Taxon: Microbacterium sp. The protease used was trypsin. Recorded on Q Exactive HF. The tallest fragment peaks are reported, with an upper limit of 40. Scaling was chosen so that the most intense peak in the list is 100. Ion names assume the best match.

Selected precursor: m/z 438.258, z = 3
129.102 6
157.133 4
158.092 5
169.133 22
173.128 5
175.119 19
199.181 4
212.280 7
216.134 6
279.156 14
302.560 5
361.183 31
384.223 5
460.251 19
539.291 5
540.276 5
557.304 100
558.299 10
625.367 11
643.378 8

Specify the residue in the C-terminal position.
Residue: arginine (R).

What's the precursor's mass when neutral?
Computed: 1311.752 Da. Method: (m/z − 1.00728) × 3.

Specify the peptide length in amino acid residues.
12 residues long.

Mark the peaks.
m/z 175.119: y1 +R
m/z 361.183: y3 +GE
m/z 460.251: y4 +V
m/z 557.304: y5 +P
m/z 279.156: y5^2
m/z 216.134: b2 +SK
m/z 643.378: b6
m/z 158.092: y1-17
m/z 539.291: y5-18
m/z 540.276: y5-17
m/z 625.367: b6-18

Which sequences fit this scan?
SKVLQSLPVGER - 0.99

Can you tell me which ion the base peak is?
The ion at m/z 557.304 is y5, corresponding to the last 5 residues (PVGER), charge 1+.

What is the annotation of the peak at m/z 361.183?
Peak at m/z 361.183, assigned y3: the last 3 residues (GER), charge 1+.